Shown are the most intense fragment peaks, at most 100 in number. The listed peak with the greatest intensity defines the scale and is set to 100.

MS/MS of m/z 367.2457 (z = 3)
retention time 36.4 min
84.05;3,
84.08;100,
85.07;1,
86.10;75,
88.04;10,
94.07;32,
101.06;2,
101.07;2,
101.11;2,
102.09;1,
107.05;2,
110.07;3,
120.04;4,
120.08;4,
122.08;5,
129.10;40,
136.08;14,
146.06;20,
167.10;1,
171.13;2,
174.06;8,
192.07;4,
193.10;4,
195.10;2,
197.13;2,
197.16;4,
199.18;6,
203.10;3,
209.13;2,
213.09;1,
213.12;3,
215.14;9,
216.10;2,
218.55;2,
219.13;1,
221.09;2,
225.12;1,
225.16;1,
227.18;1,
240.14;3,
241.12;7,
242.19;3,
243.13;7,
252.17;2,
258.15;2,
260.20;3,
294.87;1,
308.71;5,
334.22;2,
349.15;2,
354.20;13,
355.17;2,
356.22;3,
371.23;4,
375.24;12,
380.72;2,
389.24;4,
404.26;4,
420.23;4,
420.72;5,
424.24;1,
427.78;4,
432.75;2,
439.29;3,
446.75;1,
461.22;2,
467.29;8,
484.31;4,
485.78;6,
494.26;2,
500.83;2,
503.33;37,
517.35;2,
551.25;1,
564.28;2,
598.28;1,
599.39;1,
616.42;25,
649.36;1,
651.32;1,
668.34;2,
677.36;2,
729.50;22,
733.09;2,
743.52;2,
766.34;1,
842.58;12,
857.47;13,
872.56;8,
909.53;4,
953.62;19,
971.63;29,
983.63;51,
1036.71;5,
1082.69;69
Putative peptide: KELLLKRTV
Confidence: 99%
Could also be: none in contention
Modified residues: none
Formula: C50H94N14O13
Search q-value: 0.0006
Protein match: Cyclin-dependent kinase 2-interacting protein (CINP, Q9BW66)
Species: Homo sapiens
Observed mass: 1098.715 Da
Residues the ladder does not order: T8-V9
Ions assigned: 219.13 [y2] | 375.24 [y3] | 503.33 [y4] | 252.17 [y4²⁺] | 616.42 [y5] | 308.71 [y5²⁺] | 729.50 [y6] | 842.58 [y7] | 971.63 [y8] | 258.15 [b2] | 371.23 [b3] | 484.31 [b4] | 599.39 [y5-NH3] | 953.62 [y8-H2O] | 240.14 [b2-H2O] | 241.12 [b2-NH3] | 354.20 [b3-NH3] | 467.29 [b4-NH3] | 101.11 [a1] | 356.22 [int. ELL] | 84.05 [Imm-E-H2O] | 84.08 [Imm-K-NH3] | 86.10 [Imm-L/I]

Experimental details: The sample originates from Homo sapiens. Sample conditions: extract: MHC class I immunoprecipitated peptides. The workflow contained no protease digestion step. The experiment used orbitrap as its mass spectrometer.